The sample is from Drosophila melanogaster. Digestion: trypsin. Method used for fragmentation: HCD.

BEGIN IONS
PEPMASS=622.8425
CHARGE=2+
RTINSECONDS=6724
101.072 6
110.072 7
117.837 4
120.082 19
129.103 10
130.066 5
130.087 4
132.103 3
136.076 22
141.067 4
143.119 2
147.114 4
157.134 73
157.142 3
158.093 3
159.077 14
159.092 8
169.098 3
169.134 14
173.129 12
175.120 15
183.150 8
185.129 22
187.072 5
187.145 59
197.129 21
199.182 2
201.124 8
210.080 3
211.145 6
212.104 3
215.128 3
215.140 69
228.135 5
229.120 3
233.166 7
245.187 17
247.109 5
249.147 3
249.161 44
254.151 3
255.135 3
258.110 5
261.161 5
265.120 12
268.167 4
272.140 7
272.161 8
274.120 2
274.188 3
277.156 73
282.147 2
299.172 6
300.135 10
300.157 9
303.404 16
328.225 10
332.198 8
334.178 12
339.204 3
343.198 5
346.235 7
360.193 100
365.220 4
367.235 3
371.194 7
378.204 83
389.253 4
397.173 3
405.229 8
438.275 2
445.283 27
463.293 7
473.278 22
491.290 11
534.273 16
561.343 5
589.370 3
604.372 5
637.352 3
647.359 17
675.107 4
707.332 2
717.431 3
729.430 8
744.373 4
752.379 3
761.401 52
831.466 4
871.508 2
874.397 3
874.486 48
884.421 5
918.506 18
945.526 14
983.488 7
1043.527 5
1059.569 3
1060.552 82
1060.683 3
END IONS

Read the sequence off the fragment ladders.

The uncharged mass of the precursor at m/z 622.8425 (2+) is 1243.670 Da.

y series, read from the C-terminus, starting from water plus a proton (19.018):
y1 175.120: +156.102 = R
y2 274.188: +99.068 = V
y3 405.229: +131.041 = M
y4 534.273: +129.044 = E
y5 647.359: +113.086 = L/I
y6 761.401: +114.042 = N
y7 874.486: +113.085 = L/I
y8 945.526: +71.040 = A
y9 1060.552: +115.026 = perhaps D
Going from the last y ion to the whole peptide (MH+): 184.13 = perhaps A + L/I (order unknown)

b series, read from the N-terminus, starting from a proton (1.007):
b2 185.129: +184.122 = perhaps A + L/I (order unknown)
b3 300.157: +115.028 = perhaps D
b4 371.194: +71.037 = A

The steps fix <gap 184.122><gap 115.028>ALNLEMVR, where a mass stands for residues that they leave open. Any L could be I.

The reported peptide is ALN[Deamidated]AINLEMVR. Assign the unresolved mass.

184.122: AL, 184.121 by calculation
115.028: N[Deamidated], 115.027 by calculation
Calculated mass 1243.659 Da; observed 1243.670 Da.

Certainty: 99%
Explained peaks: 1060.552 is y9; 157.134 is a2; 761.401 is y6; 874.486 is y7; 185.129 is b2; 647.359 is y5; 534.273 is y4; 175.120 is y1; 945.526 is y8; 300.157 is b3; 405.229 is y3; 272.161 is a3; 371.194 is b4; 299.172 is AIN internal; 1043.527 is y9-NH3; 343.198 is a4; 744.373 is y6-NH3; 274.188 is y2; 158.093 is y1-NH3; 282.147 is b3-H2O